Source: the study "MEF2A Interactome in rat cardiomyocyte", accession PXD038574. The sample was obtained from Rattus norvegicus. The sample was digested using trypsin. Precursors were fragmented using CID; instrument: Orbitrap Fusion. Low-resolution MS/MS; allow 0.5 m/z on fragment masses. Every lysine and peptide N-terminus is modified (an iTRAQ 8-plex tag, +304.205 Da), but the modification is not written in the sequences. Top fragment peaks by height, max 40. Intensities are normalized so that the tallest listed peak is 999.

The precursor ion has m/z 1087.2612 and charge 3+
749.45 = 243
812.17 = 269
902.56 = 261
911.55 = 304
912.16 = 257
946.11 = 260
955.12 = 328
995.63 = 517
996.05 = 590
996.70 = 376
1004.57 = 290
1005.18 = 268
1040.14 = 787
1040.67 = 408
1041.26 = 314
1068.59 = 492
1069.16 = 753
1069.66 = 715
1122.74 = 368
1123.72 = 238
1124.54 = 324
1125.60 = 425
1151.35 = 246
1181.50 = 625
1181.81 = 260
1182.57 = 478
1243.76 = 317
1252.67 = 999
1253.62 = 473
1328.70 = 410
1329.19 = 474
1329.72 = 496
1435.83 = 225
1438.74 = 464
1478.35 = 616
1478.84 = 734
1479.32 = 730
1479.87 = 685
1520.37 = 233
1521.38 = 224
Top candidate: SLVGLGGTKSISISVAGGGGGFGAAGGFGGR
Certainty: 90%
Chemical formula: C129[13C]14H235N41[15N]2O43 | Theoretical neutral mass: 3258.7934 Da | Error: -9.7 ppm | Matched intensity: 37% | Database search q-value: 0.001 | Source protein: Keratin, type II cytoskeletal 2 epidermal (KRT2, P35908) | Position in protein: 62-92 | Species: Homo sapiens | Residues whose order the peaks leave open: S1-V3, G4-L5, G6-I13, G20-F22, G23-R31
Peak labels:
749.45 → y9+
1124.54 → y14+
1181.50 → y15+
1252.67 → y16+
1438.74 → y18+
1243.76 → y26++
1329.19 → y28++
955.12 → b14++
1004.57 → b15++
1040.14 → b16++
1068.59 → b17++
1125.60 → b19++
946.11 → b14-H2O++
1253.62 → y16+ 13C